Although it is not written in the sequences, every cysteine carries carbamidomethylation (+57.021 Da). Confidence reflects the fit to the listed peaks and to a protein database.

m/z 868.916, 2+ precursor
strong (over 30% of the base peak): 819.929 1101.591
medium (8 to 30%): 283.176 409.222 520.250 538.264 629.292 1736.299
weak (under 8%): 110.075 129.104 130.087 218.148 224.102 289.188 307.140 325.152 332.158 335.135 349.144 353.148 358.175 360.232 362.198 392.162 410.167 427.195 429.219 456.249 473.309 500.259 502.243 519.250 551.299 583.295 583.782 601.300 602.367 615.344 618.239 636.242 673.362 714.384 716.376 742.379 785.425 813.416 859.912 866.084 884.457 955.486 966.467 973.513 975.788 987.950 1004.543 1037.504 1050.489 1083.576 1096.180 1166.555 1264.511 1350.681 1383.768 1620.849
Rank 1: (ac)-M(ox)SGSAGSPPYAAELAAAK
Chance of being right: 90%
Monoisotopic mass: 1735.8087 Da; Intensity explained: 38%; Bonds covered: 5 of 17; Neutral mass: 1735.817 Da; Order taken from the database: M1-S7, P9-E13, L14-A15, A17-K18
Ion assignments: {"218.148": "y2 +AK", "289.188": "y3 +A", "473.309": "y5 +LA", "1004.543": "y10", "1101.591": "y11 +P", "551.299": "y11^2", "1264.511": "b13", "130.087": "y1-NH3", "1083.576": "y11-H2O", "859.912": "parent-H2O^2", "332.158": "PYA internal", "358.175": "PPY internal", "629.292": "PPYAAE internal"}

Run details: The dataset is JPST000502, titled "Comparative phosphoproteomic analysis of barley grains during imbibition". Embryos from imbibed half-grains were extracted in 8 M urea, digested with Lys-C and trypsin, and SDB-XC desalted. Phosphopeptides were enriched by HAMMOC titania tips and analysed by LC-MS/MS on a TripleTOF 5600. Conditions of this sample: organism: Hordeum vulgare; strain: Golden Promise; material: embryo; extract: phosphopeptide enrichment (HAMMOC, titania). Cleaved with trypsin. The spectra were recorded on TripleTOF 5600.